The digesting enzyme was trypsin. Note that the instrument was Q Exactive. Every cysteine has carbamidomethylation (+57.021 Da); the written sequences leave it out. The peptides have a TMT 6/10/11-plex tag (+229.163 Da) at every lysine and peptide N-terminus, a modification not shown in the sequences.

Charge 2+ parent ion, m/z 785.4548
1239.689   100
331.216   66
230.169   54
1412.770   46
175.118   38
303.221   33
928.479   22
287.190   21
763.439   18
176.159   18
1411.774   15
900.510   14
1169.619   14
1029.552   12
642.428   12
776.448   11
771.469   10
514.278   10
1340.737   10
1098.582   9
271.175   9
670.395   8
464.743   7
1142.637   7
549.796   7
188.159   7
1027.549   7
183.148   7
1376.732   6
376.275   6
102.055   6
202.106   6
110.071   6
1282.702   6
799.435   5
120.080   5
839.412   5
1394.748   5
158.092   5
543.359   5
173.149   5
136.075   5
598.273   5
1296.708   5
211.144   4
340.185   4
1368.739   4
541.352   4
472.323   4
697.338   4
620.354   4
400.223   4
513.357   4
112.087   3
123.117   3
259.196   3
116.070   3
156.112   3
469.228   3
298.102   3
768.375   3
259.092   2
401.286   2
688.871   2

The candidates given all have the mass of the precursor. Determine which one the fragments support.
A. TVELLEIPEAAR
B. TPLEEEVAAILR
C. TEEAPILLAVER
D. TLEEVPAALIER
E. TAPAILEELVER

The peptide is TPLEEEVAAILR (B).

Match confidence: near certain
Assignments: 175.12 y1, 401.29 y3, 472.32 y4, 543.36 y5, 642.43 y6, 771.47 y7, 900.51 y8, 1029.55 y9, 1142.64 y10, 1239.69 y11, 620.35 y11 2+, 331.22 b1, 541.35 b3, 670.40 b4, 799.44 b5, 928.48 b6, 1027.55 b7, 1098.58 b8, 1169.62 b9, 1282.70 b10, 158.09 y1-NH3, 271.18 y2-NH3, 303.22 a1, 513.36 a3, 776.45 p-H2O 2+, 183.15 PL-CO internal, 211.14 PL internal, 259.09 EE internal, 340.19 PLE internal, 469.23 PLEE internal, 598.27 PLEEE internal, 697.34 PLEEEV internal, 102.06 imm(E), 112.09 imm(R-NH3), 230.17 whole tag